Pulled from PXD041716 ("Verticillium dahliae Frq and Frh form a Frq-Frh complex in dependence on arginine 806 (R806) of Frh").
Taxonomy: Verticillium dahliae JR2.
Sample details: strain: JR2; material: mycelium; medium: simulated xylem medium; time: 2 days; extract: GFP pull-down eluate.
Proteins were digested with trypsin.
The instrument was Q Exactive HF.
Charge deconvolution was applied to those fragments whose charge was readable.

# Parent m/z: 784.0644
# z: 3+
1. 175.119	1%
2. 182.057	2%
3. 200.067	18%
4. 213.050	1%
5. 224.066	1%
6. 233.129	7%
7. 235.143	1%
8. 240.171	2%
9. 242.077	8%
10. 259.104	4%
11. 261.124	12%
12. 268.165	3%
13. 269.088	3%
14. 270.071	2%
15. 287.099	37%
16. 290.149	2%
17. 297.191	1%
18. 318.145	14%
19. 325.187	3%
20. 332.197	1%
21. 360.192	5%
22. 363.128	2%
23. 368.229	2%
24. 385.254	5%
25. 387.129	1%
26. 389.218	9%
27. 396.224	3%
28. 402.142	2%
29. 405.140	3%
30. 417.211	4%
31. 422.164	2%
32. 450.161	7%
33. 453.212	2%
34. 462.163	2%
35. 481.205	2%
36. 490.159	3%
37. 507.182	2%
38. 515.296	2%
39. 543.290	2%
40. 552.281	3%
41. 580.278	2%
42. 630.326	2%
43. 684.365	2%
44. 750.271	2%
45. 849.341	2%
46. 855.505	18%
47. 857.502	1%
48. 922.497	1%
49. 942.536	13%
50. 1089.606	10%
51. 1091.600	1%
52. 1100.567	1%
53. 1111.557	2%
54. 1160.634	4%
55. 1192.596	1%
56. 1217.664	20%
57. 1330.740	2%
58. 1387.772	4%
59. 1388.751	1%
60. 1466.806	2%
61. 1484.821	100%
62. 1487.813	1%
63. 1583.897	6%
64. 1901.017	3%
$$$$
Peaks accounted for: 175.12 = y1 | 233.13 = PY-CO internal | 259.10 = a2 | 261.12 = PY internal | 268.17 = PGI internal | 269.09 = b2-H2O | 270.07 = b2-NH3 | 287.10 = b2 | 318.15 = YGP internal | 325.19 = PGIG internal | 360.19 = PYV internal | 368.23 = y3-NH3 | 385.25 = y3 | 389.22 = IGAF internal | 396.22 = PGIGA internal | 417.21 = GPYV internal | 422.16 = a3 | 450.16 = b3 | 481.21 = YGPY internal | 490.16 = b4-NH3 | 507.18 = b4 | 543.29 = PGIGAF internal | 750.27 = b6-NH3 | 849.34 = b7-NH3 | 855.51 = y8 | 922.50 = y18++ | 942.54 = y9 | 1089.61 = y10 | 1160.63 = y11 | 1217.66 = y12 | 1330.74 = y13 | 1387.77 = y14 | 1466.81 = y15-H2O | 1484.82 = y15 | 1583.90 = y16 | 1901.02 = y19
Possible sequences:
1) [+57.0215]-DNYGPYVPGIGAFSPSTGKPIR (50%)
2) D[+57.0215]NYGPYVPGIGAFSPSTGKPIR (15%)